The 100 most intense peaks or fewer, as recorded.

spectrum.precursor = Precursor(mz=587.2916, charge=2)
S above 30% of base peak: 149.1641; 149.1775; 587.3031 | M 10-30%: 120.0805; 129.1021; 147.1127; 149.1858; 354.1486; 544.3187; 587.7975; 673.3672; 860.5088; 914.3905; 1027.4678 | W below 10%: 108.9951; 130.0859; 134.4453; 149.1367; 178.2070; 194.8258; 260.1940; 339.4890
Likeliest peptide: C(+39.99)PLFEHFLK
Match confidence: 70%
Close rivals: other [30%]
Annotation:
  120.0805 immonium F
  129.1021 y1-18
  130.0859 y1-17
  147.1127 y1
  260.1940 y2
  354.1486 b3
  544.3187 y4
  673.3672 y5
  914.3905 b7
  1027.4678 b8

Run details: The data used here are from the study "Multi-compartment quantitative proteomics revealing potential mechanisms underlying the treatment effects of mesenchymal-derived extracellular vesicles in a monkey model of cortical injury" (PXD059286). The sample comes from Macaca mulatta. Sample conditions: material: depleted plasma; health: cortical injury of primary motor cortex; time: 14 days after injury (before second infusion). Digestion was done with trypsin. Precursors were fragmented using HCD; instrument: Orbitrap Fusion Lumos.